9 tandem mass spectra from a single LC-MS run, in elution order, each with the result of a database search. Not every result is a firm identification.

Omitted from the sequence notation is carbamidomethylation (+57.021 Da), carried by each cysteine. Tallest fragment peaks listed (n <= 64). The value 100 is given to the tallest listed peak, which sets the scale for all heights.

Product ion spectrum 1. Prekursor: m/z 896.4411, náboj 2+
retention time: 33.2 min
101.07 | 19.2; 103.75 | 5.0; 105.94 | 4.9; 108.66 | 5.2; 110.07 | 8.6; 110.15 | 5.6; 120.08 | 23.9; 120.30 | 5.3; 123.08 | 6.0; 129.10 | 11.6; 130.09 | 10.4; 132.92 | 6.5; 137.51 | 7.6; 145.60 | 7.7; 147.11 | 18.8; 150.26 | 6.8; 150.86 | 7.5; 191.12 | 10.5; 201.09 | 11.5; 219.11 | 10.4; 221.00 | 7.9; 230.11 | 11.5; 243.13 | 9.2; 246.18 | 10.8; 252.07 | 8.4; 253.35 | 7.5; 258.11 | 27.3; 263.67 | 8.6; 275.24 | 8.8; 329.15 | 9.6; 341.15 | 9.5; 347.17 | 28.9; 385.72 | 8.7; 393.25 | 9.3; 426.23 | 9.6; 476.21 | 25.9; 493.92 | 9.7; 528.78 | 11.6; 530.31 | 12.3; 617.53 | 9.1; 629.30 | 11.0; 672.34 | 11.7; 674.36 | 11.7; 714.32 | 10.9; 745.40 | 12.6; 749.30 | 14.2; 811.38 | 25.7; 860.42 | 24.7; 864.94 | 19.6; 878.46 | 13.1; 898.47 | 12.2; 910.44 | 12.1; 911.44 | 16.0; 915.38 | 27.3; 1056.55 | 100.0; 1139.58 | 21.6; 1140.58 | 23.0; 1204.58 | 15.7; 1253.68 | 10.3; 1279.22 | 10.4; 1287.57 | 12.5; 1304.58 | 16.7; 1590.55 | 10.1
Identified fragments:
- y1 +K, 147.11
- y2 +V, 246.18
- y3 +F, 393.25
- y4 +H, 530.31
- y6 +SG, 674.36
- y7 +A, 745.40
- y8 +D, 860.42
- y10 +PV, 1056.55
- y10 2+, 528.78
- b2 +FA, 219.11
- b3 +Q, 347.17
- b4 +E, 476.21
- y1-H2O, 129.10
- y1-NH3, 130.09
- y11-CH4SO, 1139.58
- b6-CH4SO, 672.34
- a2, 191.12
- AQE internal, 329.15
- Q immonium, 101.07
- H immonium, 110.07
- F immonium, 120.08
- y11-CH4SO isotope, 1140.58
Proposed sequence: FAQELM(+15.99)PVDASGHFVK (99%)
Mods: oxidation on M6
Formula: C81H122N20O24S
Share of listed intensity explained: 49%
Neutral mass: 1790.868 Da
Residues whose order the peaks leave open: F1-A2, L5-M6, P7-V8, S11-G12

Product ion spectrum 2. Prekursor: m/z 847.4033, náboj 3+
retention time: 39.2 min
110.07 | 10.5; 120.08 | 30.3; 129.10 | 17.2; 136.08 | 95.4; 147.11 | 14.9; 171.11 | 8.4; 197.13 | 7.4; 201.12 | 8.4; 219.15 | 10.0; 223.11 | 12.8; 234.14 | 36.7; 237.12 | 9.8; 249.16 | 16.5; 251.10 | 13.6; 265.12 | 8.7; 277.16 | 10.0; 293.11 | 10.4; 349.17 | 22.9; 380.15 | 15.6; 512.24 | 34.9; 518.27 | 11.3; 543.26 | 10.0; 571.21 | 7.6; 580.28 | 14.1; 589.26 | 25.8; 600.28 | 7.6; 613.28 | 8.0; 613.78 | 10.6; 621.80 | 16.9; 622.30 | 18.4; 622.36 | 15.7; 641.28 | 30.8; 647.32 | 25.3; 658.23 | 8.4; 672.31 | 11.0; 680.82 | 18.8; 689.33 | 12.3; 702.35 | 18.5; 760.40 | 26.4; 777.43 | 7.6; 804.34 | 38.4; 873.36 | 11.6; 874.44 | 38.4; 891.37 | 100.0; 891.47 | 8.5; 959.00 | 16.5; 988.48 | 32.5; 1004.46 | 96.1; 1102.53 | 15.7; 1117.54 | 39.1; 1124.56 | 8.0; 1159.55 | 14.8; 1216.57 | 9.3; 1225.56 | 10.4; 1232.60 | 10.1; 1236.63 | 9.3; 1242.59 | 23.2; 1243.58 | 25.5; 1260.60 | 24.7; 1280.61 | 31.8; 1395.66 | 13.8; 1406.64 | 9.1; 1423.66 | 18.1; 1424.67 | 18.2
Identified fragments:
- y1 +K, 147.11
- y2 +S, 234.14
- y3 +D, 349.17
- y4 +Y, 512.24
- y5 +E, 641.28
- y6 +Y, 804.34
- y7 +S, 891.37
- y8 +I, 1004.46
- y9 +I, 1117.54
- y10 +Y, 1280.61
- b4, 518.27
- b5 +E, 647.32
- b6 +L, 760.40
- b7 +N, 874.44
- b8 +N, 988.48
- b9 +N, 1102.53
- b10 +G, 1159.55
- b10 2+, 580.28
- b11 +T, 1260.60
- b12 +Y, 1423.66
- y1-H2O, 129.10
- y7-H2O, 873.36
- b9-NH3 2+, 543.26
- b11-H2O, 1242.59
- b11-H2O 2+, 621.80
- b12-NH3, 1406.64
- a2, 219.15
- a11, 1232.60
- a12, 1395.66
- IS internal, 201.12
- SY-CO internal, 223.11
- TY-CO internal, 237.12
- YI-CO internal, 249.16
- SY internal, 251.10
- TY internal, 265.12
- YI internal, 277.16
- YE internal, 293.11
- SYE internal, 380.15
- YEYD internal, 571.21
- F immonium, 120.08
- Y immonium, 136.08
- b11-H2O 2+ isotope, 622.30
- b11-H2O isotope, 1243.58
- b12 isotope, 1424.67
Proposed sequence: FVRDELNNNGTYIISYEYDSK (99%)
Mods: none
Formula: C113H166N28O39
Share of listed intensity explained: 82%
Neutral mass: 2539.188 Da
Residues whose order the peaks leave open: F1-D4

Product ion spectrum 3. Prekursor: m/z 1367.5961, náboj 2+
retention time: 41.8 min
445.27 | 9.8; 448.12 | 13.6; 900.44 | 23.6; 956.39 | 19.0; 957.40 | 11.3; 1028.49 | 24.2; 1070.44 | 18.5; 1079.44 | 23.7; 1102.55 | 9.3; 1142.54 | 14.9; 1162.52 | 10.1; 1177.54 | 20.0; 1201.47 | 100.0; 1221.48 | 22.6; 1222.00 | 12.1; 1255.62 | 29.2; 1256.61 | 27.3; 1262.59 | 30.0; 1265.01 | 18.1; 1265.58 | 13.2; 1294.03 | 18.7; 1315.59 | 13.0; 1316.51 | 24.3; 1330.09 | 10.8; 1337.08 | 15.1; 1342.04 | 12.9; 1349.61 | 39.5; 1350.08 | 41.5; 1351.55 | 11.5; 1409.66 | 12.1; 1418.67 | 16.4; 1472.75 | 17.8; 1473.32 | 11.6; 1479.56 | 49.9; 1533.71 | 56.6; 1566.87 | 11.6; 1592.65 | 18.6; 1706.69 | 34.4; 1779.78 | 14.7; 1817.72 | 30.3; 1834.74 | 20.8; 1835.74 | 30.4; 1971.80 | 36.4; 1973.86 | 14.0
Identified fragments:
- y8, 956.39
- y9 +N, 1070.44
- y10 +M, 1201.47
- y11 +D, 1316.51
- y12 +Y, 1479.56
- y13 +I, 1592.65
- y14 +N, 1706.69
- y15 +Q, 1834.74
- y16 +H, 1971.80
- y17 2+ +W, 1079.44
- b7, 900.44
- b8 +Q, 1028.49
- b9 +N, 1142.54
- b10 +I, 1255.62
- b11 +Y, 1418.67
- b12 +D, 1533.71
- y15-NH3, 1817.72
- y15 isotope, 1835.74
Proposed sequence: STQLFWHQNIYDMNGNCTSFDR (90%)
Mods: only the fixed ones
Formula: C118H168N34O38S2
Share of listed intensity explained: 56%
Neutral mass: 2733.178 Da
Residues whose order the peaks leave open: S1-F5, G15-R22

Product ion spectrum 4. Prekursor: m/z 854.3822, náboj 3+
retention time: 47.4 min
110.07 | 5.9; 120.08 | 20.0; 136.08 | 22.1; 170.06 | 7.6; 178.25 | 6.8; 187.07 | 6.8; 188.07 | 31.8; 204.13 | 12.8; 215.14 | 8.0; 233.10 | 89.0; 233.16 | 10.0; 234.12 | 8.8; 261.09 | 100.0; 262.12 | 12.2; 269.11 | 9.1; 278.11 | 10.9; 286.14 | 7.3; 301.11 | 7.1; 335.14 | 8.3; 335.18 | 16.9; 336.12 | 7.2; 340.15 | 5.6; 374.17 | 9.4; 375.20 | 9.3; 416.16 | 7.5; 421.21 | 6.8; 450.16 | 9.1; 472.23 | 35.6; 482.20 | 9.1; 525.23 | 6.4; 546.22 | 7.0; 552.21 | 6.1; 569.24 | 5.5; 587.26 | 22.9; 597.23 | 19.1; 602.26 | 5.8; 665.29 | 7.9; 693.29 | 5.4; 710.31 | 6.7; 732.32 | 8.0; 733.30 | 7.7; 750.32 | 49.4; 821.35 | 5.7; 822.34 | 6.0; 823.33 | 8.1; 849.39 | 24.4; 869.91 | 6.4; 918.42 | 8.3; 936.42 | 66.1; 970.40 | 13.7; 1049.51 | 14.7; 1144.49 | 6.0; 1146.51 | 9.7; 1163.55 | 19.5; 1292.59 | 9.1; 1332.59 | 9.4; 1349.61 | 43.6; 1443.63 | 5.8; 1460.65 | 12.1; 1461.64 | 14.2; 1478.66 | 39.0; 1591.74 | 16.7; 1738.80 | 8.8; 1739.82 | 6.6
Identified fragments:
- y2 +GK, 204.13
- y3 +M, 335.18
- y4 +H, 472.23
- y5 +D, 587.26
- y6 +Y, 750.32
- y7 +V, 849.39
- y8 +S, 936.42
- y9 +L, 1049.51
- y10 +N, 1163.55
- y11 +E, 1292.59
- y12 +G, 1349.61
- y13 +E, 1478.66
- y14 +I, 1591.74
- y15 2+ +F, 869.91
- b2 +ME, 261.09
- b3 +L, 374.17
- b5 +DG, 546.22
- b7 +YN, 823.33
- b8 +F, 970.40
- y6-H2O, 732.32
- y6-NH3, 733.30
- y8-H2O, 918.42
- y12-NH3, 1332.59
- y13-H2O, 1460.65
- y13-NH3, 1461.64
- a2, 233.10
- EG internal, 187.07
- NF-CO internal, 234.12
- NF internal, 262.12
- HM internal, 269.11
- YN internal, 278.11
- LDG internal, 286.14
- GEN internal, 301.11
- GYN internal, 335.14
- DGY internal, 336.12
- NFI internal, 375.20
- YDH internal, 416.16
- DGYN internal, 450.16
- GYNF internal, 482.20
- H immonium, 110.07
- F immonium, 120.08
- Y immonium, 136.08
Proposed sequence: MELDGYNFIEGENLSVYDHMGK (99%)
Mods: none
Formula: C112H165N27O38S2
Share of listed intensity explained: 81%
Neutral mass: 2560.125 Da
Residues whose order the peaks leave open: M1-E2, D4-G5, Y6-N7, G21-K22

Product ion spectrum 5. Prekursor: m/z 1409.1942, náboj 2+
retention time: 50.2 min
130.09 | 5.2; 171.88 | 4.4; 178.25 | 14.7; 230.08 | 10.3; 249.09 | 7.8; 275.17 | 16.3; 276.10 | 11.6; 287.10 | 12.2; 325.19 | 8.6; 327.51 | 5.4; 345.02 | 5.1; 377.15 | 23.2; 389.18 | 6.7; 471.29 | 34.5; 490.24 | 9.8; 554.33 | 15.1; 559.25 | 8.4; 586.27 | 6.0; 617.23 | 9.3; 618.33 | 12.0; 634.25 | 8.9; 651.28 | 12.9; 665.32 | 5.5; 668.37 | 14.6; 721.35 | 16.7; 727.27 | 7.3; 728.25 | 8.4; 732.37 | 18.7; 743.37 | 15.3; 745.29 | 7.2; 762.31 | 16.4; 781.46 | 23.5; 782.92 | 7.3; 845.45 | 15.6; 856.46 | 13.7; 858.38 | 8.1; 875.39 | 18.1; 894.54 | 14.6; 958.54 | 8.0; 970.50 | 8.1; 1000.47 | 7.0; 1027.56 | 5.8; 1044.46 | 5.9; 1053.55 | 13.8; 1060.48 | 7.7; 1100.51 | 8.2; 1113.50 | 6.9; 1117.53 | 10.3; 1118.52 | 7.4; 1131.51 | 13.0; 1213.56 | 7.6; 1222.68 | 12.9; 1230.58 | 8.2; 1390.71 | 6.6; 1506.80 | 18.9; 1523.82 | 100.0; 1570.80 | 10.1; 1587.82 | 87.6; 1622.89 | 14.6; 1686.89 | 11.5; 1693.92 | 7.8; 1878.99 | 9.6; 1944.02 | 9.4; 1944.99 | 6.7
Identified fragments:
- y3 +GAK, 275.17
- y5 +PV, 471.29
- y6 +M(+15.99), 618.33
- y7 +N, 732.37
- y8 +L, 845.45
- y9 +L, 958.54
- b2 +ND, 230.08
- b3 +G, 287.10
- y1-NH3, 130.09
- y6-CH4SO, 554.33
- y7-CH4SO, 668.37
- y8-CH4SO, 781.46
- y9-CH4SO, 894.54
Proposed sequence: NDGITM(+15.99)QIGQAVPGFNEALLNM(+15.99)PVGAK (90%)
Mods: oxidation on M6 and oxidation on M22
Formula: C121H197N33O40S2
Share of listed intensity explained: 23%
Neutral mass: 2816.374 Da
Residues whose order the peaks leave open: N1-D2, I4-A18, P23-V24, G25-K27

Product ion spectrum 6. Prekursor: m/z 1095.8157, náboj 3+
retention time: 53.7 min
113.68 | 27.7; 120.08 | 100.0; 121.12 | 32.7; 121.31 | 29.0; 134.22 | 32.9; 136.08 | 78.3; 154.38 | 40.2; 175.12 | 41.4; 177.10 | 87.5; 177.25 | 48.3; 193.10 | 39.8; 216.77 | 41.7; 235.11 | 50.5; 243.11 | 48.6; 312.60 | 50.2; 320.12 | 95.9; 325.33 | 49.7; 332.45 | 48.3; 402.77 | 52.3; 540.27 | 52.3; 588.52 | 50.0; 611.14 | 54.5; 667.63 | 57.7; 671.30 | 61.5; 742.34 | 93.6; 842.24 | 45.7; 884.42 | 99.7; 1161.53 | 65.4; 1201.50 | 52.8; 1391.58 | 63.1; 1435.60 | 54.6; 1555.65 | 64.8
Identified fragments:
- y1 +R, 175.12
- y4 +NHN, 540.27
- y5 +M, 671.30
- y6 +A, 742.34
- y8 +AA, 884.42
- y10 +NY, 1161.53
- y12 +DD, 1391.58
- b3 +GFD, 320.12
- a2, 177.10
- FS internal, 235.11
- F immonium, 120.08
- Y immonium, 136.08
Proposed sequence: GFDFSIDFGYQLGGQVYDDNYAAAMNHNR (90%)
Mods: none
Formula: C146H201N39O47S
Share of listed intensity explained: 49%
Neutral mass: 3284.425 Da
Residues whose order the peaks leave open: G1-D3, F4-Y17, N20-Y21, N26-N28

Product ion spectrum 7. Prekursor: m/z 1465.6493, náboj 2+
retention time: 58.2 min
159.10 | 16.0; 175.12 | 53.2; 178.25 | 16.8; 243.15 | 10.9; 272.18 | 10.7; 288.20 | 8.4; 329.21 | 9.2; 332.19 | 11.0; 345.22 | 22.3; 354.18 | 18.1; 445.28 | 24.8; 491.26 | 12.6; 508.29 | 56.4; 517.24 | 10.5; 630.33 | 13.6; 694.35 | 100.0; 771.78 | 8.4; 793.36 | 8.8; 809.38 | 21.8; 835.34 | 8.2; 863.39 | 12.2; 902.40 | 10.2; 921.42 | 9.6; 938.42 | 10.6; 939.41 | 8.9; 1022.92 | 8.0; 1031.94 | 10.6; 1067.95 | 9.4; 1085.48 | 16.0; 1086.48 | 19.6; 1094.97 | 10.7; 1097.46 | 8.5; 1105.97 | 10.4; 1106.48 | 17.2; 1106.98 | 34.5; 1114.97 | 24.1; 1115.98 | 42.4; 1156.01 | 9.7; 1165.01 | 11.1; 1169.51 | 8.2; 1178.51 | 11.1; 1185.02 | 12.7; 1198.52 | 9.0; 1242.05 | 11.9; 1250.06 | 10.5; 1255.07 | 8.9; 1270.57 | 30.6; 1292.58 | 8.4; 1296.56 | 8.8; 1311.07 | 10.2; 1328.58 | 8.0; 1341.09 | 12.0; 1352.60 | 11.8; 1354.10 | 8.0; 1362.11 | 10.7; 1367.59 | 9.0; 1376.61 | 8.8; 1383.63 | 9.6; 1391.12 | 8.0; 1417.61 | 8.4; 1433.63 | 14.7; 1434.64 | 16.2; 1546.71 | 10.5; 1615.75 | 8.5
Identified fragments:
- y3 +NAK, 332.19
- y4 +L, 445.28
Proposed sequence: (-17.03)-QMQMCMQQNMQAASTFMQDLVLNAK (60%)
Neutral mass: 2929.284 Da

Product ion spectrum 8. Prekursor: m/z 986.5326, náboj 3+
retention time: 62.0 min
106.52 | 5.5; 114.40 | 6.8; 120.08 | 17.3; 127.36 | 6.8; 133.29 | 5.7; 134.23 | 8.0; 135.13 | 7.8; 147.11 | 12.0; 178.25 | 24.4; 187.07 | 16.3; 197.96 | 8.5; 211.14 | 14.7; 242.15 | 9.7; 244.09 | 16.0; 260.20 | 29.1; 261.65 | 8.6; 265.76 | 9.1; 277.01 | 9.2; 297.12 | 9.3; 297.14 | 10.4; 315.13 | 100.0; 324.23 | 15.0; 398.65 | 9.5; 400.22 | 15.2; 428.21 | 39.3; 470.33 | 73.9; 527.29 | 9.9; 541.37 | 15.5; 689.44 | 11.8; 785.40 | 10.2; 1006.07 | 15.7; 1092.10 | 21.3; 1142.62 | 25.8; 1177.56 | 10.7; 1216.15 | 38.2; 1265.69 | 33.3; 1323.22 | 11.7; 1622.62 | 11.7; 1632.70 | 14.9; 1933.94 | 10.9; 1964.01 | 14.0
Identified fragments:
- y1 +K, 147.11
- y2 +L, 260.20
- y4 +PL, 470.33
- y5 +A, 541.37
- y17 2+, 1006.07
- y19 2+ +GD, 1092.10
- y20 2+ +T, 1142.62
- y21 2+ +F, 1216.15
- y22 2+ +V, 1265.69
- b2 +AD, 187.07
- b3 +Q, 315.13
- b4 +I, 428.21
- b5 +V, 527.29
- b3-H2O, 297.12
- a4, 400.22
- PL internal, 211.14
- QI internal, 242.15
- DQ internal, 244.09
- PLL internal, 324.23
- F immonium, 120.08
Proposed sequence: ADQIVFTGDLQNMRPDEILLFAPLLK (90%)
Mods: none
Formula: C135H217N33O39S
Share of listed intensity explained: 71%
Neutral mass: 2956.576 Da
Residues whose order the peaks leave open: A1-D2, G8-D9, L10-F21, P23-L24

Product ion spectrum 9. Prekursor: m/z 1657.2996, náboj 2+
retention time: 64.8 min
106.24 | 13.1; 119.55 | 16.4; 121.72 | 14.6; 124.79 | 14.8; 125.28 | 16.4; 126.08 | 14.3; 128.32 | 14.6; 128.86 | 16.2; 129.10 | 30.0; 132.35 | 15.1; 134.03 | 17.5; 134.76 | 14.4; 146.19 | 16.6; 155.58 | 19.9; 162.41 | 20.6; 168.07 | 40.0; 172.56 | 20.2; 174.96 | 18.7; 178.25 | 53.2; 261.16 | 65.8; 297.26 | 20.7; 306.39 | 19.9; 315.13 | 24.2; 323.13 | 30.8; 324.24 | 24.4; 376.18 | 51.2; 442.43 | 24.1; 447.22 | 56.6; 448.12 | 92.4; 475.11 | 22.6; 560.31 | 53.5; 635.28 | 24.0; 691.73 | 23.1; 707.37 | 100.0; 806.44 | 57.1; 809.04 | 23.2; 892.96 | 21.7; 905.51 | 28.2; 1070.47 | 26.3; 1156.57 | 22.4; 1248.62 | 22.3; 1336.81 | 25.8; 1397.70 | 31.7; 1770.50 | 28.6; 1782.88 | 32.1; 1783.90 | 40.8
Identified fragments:
- y2 +NK, 261.16
- y3 +D, 376.18
- y4 +A, 447.22
- y5 +L, 560.31
- y6 +F, 707.37
- y7 +V, 806.44
- y8 +V, 905.51
- y12, 1397.70
- y1-H2O, 129.10
- y21-NH3 2+, 1156.57
Proposed sequence: LQQGDGGSLEMTSLDLAEASEFEVVFLADNK (90%)
Mods: none
Formula: C143H225N35O53S
Share of listed intensity explained: 36%
Neutral mass: 3312.585 Da
Residues whose order the peaks leave open: L1-A19, S20-E23, N30-K31

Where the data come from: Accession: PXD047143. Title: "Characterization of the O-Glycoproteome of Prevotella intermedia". The sample is from Prevotella intermedia ATCC 25611 = DSM 20706. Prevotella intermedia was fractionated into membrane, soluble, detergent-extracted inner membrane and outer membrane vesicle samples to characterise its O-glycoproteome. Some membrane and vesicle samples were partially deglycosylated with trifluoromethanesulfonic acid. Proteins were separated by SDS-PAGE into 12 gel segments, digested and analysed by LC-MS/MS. Sample details: strain: ATCC 25611. Proteins were digested with trypsin. The data come from Orbitrap Fusion Lumos.